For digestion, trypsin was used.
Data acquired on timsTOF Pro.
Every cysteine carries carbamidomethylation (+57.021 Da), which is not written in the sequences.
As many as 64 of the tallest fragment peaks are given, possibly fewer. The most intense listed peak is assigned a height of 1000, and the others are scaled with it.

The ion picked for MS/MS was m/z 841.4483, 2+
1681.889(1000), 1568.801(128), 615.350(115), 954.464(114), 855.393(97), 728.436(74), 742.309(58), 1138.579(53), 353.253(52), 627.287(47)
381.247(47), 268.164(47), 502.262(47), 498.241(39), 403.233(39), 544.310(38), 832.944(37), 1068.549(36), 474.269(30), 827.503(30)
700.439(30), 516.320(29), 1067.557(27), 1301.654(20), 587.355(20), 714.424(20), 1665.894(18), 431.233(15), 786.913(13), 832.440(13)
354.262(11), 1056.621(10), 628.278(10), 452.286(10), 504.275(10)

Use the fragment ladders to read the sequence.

Charge 2+ and m/z 841.4483 put the neutral mass of the precursor at 1680.882 Da.

y ladder, read from the C-terminal end, beginning with water plus a proton (19.018):
y? 498.241: +479.223 = unidentified residues
y? 627.287: +129.046 = E
y? 742.309: +115.022 = D
y? 855.393: +113.084 = L/I
y? 954.464: +99.071 = V
y? 1067.557: +113.093 = L/I
y? 1138.579: +71.022 = A
y? 1301.654: +163.075 = Y
y? 1568.801: +267.147 = unidentified residues
Between the last y ion and the whole peptide (MH+): 113.09 = L/I

b ladder (N-terminus first), start = proton (1.007):
b? 268.164: +267.157 = unidentified residues
b? 381.247: +113.083 = L/I
b? 544.310: +163.063 = Y
b? 615.350: +71.040 = A
b? 728.436: +113.086 = L/I
b? 827.503: +99.067 = V

From b 268.164, y 1568.801 and the neutral mass: 154.07 = a gap that fits G + P (order open)

These steps get as far as L<gap 154.07>LYALVLDE<gap 479.223>, leaving the gaps open. Any L could be I.

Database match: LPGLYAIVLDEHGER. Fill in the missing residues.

PG weighs 154.074, for the gap of 154.07.
HGER weighs 479.224, for the gap of 479.223.
Calculated mass 1680.884 Da; observed 1680.882 Da.

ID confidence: firm, 99%
Labelled peaks: y4 (498.241) | y5 (627.287) | y6 (742.309) | y7 (855.393) | y8 (954.464) | y9 (1067.557) | y10 (1138.579) | y11 (1301.654) | y14 (1568.801) | b3 (268.164) | b4 (381.247) | b5 (544.310) | b6 (615.350) | b7 (728.436) | b8 (827.503) | a4 (353.253) | a5 (516.320) | a6 (587.355) | a7 (700.439) | precursor-18^2+ (832.440) | precursor-17^2+ (832.944) | precursor (1681.889) | internal PGLYA (502.262)